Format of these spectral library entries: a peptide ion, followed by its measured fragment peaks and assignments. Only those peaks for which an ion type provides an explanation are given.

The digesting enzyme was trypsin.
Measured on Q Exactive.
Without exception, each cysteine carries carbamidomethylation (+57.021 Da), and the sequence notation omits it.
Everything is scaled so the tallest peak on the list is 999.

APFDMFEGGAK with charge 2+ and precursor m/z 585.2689
* [120.081,999] imm F
* [129.102,208] y_1-H2O+
* [130.086,109] y_1-NH3+
* [141.102,542] a_2+
* [147.113,216] y_1+
* [169.097,475] b_2+
* [332.193,103] y_4+
* [739.348,235] y_7+
* [854.378,397] y_8+
* [1001.448,483] y_9+
Probability correct: 99%

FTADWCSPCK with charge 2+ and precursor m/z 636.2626
* [159.092,110] imm W
* [173.091,76] internal TA
* [187.072,146] internal AD
* [221.128,650] a_2+
* [231.113,543] b_2-H2O+
* [249.124,356] b_2+
* [302.150,76] b_3-H2O+
* [307.143,145] y_2+
* [404.196,999] y_3+
* [491.228,389] y_4+
* [651.257,280] y_5+
* [837.340,382] y_6+
* [952.366,406] y_7+
* [1023.394,715] y_8+
Probability correct: 99%

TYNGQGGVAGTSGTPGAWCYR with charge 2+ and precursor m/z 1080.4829
* [172.072,90] internal NG
* [175.119,81] y_1+
* [237.124,118] a_2+
* [265.119,85] b_2+
* [498.215,138] y_3+
* [684.297,146] y_4+
* [909.405,999] y_7+
* [1067.484,118] y_9+
* [1154.513,162] y_10+
* [1255.555,155] y_11+
* [1312.577,410] y_12+
* [1383.621,643] y_13+
* [1539.689,155] y_15+
* [1596.746,334] y_16+
Probability correct: 99%

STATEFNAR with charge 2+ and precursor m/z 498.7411
* [74.061,325] imm T
* [84.045,122] imm E-H2O
* [102.055,92] imm E
* [120.081,211] imm F
* [145.097,325] internal TA-CO
* [155.081,93] internal TA-H2O
* [161.092,999] a_2+
* [171.076,949] b_2-H2O+
* [173.093,373] internal TA
* [175.119,362] y_1+
* [189.087,808] b_2+
* [242.114,475] b_3-H2O+
* [246.157,100] y_2+
* [360.200,91] y_3+
* [395.691,66] y_7-H2O++
* [490.240,67] y_4-NH3+
* [507.268,739] y_4+
* [636.314,604] y_5+
* [737.357,836] y_6+
* [790.381,73] y_7-H2O+
* [808.395,939] y_7+
Probability correct: 99%

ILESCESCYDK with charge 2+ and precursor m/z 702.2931
* [199.181,999] a_2+
* [227.176,403] b_2+
* [425.201,113] y_3+
* [672.266,205] y_5+
* [801.316,125] y_6+
* [1048.373,598] y_8+
* [1177.418,645] y_9+
* [1290.503,148] y_10+
Probability correct: 99%